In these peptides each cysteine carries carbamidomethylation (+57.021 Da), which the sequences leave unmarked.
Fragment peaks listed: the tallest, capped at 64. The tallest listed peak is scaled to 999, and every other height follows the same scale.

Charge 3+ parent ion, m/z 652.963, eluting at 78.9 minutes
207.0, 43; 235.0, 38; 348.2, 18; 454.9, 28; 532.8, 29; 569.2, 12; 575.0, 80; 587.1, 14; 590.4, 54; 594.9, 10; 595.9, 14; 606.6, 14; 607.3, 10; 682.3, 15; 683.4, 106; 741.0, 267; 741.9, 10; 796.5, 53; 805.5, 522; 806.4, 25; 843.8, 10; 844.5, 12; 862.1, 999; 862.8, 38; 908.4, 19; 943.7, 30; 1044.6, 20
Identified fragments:
ion	m/z
y7	908.4
y7 2+	454.9
y8 2+ +R	532.8
y9 2+ +D	590.4
y10 2+ +W	683.4
y11 2+ +D	741.0
y12 2+ +E	805.5
y13 2+ +L	862.1
y13 3+	575.0
y14 2+ +Y	943.7
b2 +AY	235.0
b3 +L	348.2
y12-H2O 2+	796.5
a2	207.0
ID: AYLEDWDRPEFMQEK
Match probability: 99%
Mods: none
Intensity explained: 92%
Neutral mass: 1955.867 Da
Specificity: one end was not made by the enzyme
Order not shown by the fragments: P9-K15

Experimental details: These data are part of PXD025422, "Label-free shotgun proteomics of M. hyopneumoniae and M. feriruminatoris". Species listed for the study: Mesomycoplasma hyopneumoniae 232 and Mycoplasma feriruminatoris. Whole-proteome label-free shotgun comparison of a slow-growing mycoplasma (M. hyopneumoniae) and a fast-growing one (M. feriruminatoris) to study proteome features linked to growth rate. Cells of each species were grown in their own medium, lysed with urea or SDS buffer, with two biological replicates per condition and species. Proteins were proteolysed with trypsin. Setup: LTQ Orbitrap Velos, CID. Low-resolution MS/MS; allow 0.5 m/z on fragment masses.